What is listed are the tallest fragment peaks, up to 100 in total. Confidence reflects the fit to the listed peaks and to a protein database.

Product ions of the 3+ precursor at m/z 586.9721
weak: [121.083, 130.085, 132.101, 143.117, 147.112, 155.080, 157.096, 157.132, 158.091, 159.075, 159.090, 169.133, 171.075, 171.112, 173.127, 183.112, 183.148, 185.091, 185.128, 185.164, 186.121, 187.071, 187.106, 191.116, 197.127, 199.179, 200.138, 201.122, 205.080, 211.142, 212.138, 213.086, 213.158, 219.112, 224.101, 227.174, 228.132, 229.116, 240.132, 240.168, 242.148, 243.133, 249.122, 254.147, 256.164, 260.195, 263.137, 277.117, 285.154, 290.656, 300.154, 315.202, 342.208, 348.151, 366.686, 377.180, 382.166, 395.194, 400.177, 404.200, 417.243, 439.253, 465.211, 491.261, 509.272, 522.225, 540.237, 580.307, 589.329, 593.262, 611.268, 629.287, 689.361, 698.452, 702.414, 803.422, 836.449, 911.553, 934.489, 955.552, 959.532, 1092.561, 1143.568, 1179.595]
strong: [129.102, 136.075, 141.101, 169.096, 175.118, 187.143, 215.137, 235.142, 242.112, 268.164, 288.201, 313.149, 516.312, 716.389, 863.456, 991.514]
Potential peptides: {"[Delta:H(2)C(2)]-AAVPSGASTGAFEAVELR": 0.80}
Fragment assignments: 169.10 [b2], 716.39 [y6], 863.46 [y7], 991.51 [y9], 288.20 [y2], 141.10 [a2], 175.12 [y1], 313.15 [PSGA internal], 268.16 [b3], 516.31 [y4], 242.11 [PSG internal], 934.49 [y8], 417.24 [y3], 377.18 [TGAF internal], 224.10 [PSG-18 internal], 1092.56 [y10], 1179.60 [y11], 580.31 [b7], 400.18 [PSGAS internal], 491.26 [b6-18], 348.15 [AFE internal], 158.09 [y1-17], 509.27 [b6], 240.17 [a3], 300.15 [EAV internal]

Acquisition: Protein cleavage by trypsin. Acquisition: HCD on Q Exactive Plus.